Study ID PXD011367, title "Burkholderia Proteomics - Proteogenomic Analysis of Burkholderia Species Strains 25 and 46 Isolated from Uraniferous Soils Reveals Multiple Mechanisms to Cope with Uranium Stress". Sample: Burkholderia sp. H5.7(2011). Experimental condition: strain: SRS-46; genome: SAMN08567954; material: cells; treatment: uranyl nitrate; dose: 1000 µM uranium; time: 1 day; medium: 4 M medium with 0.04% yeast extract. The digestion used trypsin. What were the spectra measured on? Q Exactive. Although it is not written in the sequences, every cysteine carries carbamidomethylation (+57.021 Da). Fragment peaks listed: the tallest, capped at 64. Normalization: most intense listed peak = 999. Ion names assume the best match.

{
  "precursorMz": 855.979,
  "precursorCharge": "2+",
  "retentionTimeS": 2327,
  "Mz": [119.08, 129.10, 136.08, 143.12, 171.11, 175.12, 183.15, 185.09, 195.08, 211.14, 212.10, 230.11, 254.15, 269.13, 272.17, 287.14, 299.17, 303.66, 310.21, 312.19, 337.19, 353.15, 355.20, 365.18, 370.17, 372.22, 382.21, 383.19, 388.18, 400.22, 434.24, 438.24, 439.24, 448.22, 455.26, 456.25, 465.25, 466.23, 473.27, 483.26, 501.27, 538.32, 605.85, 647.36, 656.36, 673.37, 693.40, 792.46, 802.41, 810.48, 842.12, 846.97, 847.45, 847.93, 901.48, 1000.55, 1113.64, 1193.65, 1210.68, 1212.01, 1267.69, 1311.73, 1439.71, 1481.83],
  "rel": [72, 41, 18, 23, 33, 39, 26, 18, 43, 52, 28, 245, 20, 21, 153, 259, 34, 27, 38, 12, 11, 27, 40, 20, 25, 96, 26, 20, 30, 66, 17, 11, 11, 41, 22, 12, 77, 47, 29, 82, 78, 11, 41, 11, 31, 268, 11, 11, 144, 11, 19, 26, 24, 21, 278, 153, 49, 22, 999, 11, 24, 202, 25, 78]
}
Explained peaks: y1 +R = 175.12, y4 +SAT = 434.24, y7 +PAA = 673.37, y8 +E = 802.41, y9 +V = 901.48, y10 +V = 1000.55, y11 +L = 1113.64, y12 +P = 1210.68, y12++ = 605.85, y13 +T = 1311.73, y13++ = 656.36, y15 +GL = 1481.83, b2 +TQ = 230.11, b3 +G = 287.14, b4 +L = 400.22, b5 +T = 501.27, b8 +PLV = 810.48, y12-NH3 = 1193.65, y13-H2O++ = 647.36, b2-H2O = 212.10, b3-H2O = 269.13, b4-H2O = 382.21, b4-NH3 = 383.19, b5-H2O = 483.26, b7-H2O = 693.40, b8-H2O = 792.46, a4 = 372.22, a5 = 473.27, prec-H2O++ = 846.97, internal-GL-CO = 143.12, internal-GL = 171.11, internal-PL-CO = 183.15, internal-PL = 211.14, internal-QGL = 299.17, internal-PLV = 310.21, internal-LTP = 312.19, internal-PLVVE = 538.32
What it could be: {"TQGLTPLVVEPAASATR": "99%"}
Chemical formula: C74H127N21O25; Calculated mass: 1709.9312 Da; Matched intensity: 80%